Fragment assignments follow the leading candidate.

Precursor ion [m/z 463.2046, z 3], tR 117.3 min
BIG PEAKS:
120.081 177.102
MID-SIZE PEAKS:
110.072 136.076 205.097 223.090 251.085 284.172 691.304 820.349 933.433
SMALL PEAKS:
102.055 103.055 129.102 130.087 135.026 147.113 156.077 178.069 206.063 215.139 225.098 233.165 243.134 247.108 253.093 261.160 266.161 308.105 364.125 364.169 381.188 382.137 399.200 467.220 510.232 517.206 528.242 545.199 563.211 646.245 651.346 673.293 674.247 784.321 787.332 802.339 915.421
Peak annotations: imm E at 102.06, imm H at 110.07, imm F at 120.08, y1-H2O at 129.10, y1-NH3 at 130.09, imm Y at 136.08, y1 at 147.11, int LE-CO at 215.14, int DH-CO at 225.10, int FL-CO at 233.17, int LE at 243.13, int DH at 253.09, int FL at 261.16, y2-H2O at 266.16, y2 at 284.17, b2 at 308.11, int EDH-H2O at 364.13, y3-H2O at 381.19, int EDH at 382.14, y3 at 399.20, y7^2+ at 467.22, y4-H2O at 510.23, y4 at 528.24, int YEDH at 545.20, y5-H2O at 673.29, y5 at 691.30, y6-H2O at 802.34, y6 at 820.35, y7-H2O at 915.42, y7 at 933.43
Suggested sequence: FC[Carbamidomethyl]FLEYEDHK (confident)
Chemical formula: C64H86N14O19S; Theoretical neutral mass: 1386.5914 Da; Precursor mass error: +0.4 ppm; Intensity explained: 63%; Bonds covered: 8 of 9; Precursor neutral mass: 1386.592 Da; Order taken from the database: F1-C2

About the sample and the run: Species of origin: Homo sapiens. Precursors were fragmented using HCD.